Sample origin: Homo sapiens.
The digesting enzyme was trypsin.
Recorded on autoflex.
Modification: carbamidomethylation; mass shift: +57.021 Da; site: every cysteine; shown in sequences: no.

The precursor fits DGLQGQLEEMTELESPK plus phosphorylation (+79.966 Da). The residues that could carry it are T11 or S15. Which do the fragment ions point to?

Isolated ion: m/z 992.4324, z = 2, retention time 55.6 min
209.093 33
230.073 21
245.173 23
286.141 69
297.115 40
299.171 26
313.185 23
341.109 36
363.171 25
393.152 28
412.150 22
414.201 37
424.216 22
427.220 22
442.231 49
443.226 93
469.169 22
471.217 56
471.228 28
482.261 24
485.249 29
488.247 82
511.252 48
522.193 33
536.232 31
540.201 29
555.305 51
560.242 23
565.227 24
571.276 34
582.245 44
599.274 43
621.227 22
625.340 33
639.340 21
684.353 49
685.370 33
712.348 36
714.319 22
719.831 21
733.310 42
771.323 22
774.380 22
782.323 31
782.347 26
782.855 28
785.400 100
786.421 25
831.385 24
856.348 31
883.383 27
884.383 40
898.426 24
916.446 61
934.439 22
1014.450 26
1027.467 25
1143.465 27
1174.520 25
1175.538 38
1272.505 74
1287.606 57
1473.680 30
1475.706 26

The ion evidence from y4 at 540.201 and y6 at 782.323 matches a modified S15 and not a modification on T11. Localized to S15: DGLQGQLEEMTELES[+79.9663]PK.

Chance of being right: 99%
Annotated peaks:
y4	540.201
y6	782.323
y7	883.383
y9	1143.465
y10	1272.505
b3	286.141
b4	414.201
b5	471.217
b6	599.274
b7	712.348
y3-H3PO4	313.185
y3-H2O	393.152
y4-H3PO4	442.231
y4-H2O	522.193
y5-H3PO4	555.305
y6-H3PO4	684.353
y7-H3PO4	785.400
y8-H3PO4	916.446
y10-H3PO4	1174.520
y11-H3PO4	1287.606
b6-NH3	582.245
a5	443.226
internal GLQ	299.171